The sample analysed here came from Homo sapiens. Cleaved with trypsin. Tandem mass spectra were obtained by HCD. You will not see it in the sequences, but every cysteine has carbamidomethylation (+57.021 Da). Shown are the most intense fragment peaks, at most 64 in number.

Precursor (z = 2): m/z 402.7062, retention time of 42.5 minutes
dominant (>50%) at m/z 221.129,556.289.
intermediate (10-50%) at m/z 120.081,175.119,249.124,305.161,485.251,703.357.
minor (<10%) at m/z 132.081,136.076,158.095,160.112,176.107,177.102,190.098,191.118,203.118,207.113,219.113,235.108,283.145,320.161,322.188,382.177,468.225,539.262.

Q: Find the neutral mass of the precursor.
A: Take the m/z, subtract 1.00728, multiply what remains by 2, and you get 803.398 Da.

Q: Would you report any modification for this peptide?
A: No modifications to list.

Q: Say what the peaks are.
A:
m/z 175.119: y1 +R
m/z 322.188: y2 +F
m/z 485.251: y3 +Y
m/z 556.289: y4 +A
m/z 703.357: y5 +F
m/z 249.124: b2 +TF
m/z 320.161: b3 +A
m/z 158.095: y1-NH3
m/z 305.161: y2-NH3
m/z 468.225: y3-NH3
m/z 539.262: y4-NH3
m/z 221.129: a2
m/z 191.118: internal-FA-CO
m/z 207.113: internal-AY-CO
m/z 219.113: internal-FA
m/z 235.108: internal-AY
m/z 382.177: internal-FAY
m/z 120.081: imm. F
m/z 136.076: imm. Y

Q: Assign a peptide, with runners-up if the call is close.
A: TFAYFR
Confidence: high, 99%

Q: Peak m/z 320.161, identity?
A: m/z 320.161 is identified as b3, representing the first 3 residues (TFA), charge 1+.